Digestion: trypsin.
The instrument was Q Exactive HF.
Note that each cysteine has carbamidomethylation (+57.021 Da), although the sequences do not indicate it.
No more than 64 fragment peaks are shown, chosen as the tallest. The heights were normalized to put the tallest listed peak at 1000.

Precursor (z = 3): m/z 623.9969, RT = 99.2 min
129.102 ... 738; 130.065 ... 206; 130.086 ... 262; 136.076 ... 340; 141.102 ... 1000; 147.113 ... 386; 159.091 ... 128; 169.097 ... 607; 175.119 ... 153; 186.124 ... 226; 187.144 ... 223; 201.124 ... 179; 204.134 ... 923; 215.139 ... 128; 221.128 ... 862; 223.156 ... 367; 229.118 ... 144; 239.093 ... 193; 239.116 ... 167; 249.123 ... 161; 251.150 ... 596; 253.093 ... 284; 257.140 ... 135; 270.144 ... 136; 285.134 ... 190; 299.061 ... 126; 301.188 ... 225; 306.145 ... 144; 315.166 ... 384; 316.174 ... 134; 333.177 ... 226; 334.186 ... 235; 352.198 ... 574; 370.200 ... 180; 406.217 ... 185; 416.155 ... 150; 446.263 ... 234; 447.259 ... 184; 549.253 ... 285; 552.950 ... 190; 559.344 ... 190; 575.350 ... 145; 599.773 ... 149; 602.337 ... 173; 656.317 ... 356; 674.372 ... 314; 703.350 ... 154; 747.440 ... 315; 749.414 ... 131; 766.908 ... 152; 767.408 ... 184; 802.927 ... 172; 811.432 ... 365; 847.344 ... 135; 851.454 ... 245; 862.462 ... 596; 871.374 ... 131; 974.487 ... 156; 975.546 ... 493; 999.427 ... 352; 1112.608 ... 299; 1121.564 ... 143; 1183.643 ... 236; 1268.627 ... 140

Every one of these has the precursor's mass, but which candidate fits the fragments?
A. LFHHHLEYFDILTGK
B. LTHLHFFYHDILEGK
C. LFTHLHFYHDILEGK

B, which is LTHLHFFYHDILEGK.

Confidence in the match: 0.90
Peak labels: 129.10 y1-H2O, 130.09 y1-NH3, 136.08 imm. Y, 147.11 y1, 186.12 y2-H2O, 187.14 a2, 204.13 y2, 215.14 b2, 315.17 y3-H2O, 333.18 y3, 334.19 b3-H2O, 352.20 b3, 406.22 y7++, 416.16 internal YHD, 446.26 y4, 559.34 y5, 602.34 b5, 656.32 b10++, 674.37 y6, 703.35 y11++, 749.41 b6, 811.43 y7, 974.49 y8, 1121.56 y9, 1268.63 y10